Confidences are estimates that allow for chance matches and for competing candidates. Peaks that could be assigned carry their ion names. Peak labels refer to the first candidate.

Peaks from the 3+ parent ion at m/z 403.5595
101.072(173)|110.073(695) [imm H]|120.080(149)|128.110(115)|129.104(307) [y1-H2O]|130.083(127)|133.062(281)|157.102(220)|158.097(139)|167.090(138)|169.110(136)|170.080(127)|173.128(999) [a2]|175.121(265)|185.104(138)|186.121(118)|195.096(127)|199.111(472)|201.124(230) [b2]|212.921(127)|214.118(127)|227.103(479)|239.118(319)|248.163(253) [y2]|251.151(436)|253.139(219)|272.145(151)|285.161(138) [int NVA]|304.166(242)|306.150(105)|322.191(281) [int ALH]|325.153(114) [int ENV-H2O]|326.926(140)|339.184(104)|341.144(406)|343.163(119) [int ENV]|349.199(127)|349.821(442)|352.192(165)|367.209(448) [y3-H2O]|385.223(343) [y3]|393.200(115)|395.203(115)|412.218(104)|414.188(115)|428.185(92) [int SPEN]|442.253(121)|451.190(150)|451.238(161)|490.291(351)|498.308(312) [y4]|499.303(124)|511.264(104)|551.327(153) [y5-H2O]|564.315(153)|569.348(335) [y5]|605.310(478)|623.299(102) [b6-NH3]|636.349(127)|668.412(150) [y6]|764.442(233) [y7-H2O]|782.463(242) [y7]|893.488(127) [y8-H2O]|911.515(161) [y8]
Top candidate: ISPENVALHTK
Posterior probability: 99%
Competing matches: none
Modified residues: none
Formula: C53H89N15O17
Monoisotopic mass: 1207.6561 Da
Precursor error: +0.5 ppm
Bond coverage: 8 of 10
Protein: Peptidase M20 domain-containing protein 2 (Cgl0102, Q8NU45)
Species: Corynebacterium glutamicum

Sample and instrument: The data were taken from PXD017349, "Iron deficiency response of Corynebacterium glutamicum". Organism: Corynebacterium glutamicum ATCC 13032. Experimental condition: strain: ATCC 13032; genotype: wild type; material: cells; medium: glucose minimal medium; time: late exponential phase; treatment: regular iron; dose: 36 µM iron. Proteolysis was carried out with trypsin. The instrument was TripleTOF 6600.